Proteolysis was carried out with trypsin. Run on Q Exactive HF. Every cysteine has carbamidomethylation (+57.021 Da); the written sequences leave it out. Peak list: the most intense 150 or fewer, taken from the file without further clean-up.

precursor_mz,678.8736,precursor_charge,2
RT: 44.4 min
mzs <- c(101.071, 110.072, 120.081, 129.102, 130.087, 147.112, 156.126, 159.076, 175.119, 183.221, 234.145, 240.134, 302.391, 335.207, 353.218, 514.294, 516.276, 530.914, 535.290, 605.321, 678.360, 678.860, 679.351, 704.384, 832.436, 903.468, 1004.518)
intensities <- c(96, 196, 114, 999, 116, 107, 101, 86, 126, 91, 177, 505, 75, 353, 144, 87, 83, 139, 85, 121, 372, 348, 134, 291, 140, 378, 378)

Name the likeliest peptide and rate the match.
(-17.03)-QKLTAQVEELSK
Posterior probability: 99%
Next best: nothing close

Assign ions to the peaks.
101.07 = imm. Q, 129.10 = y1-H2O, 130.09 = y1-NH3, 147.11 = y1, 234.15 = y2, 240.13 = b2, 335.21 = b3-H2O, 353.22 = b3, 605.32 = y5, 704.38 = y6, 832.44 = y7, 903.47 = y8, 1004.52 = y9

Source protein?
Isoform 2 of Nuclear mitotic apparatus protein 1 (NUMA1, Q14980-2), residues 1531 to 1542.

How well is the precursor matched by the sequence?
The m/z calculates to 678.8721, so the error is +2.2 ppm.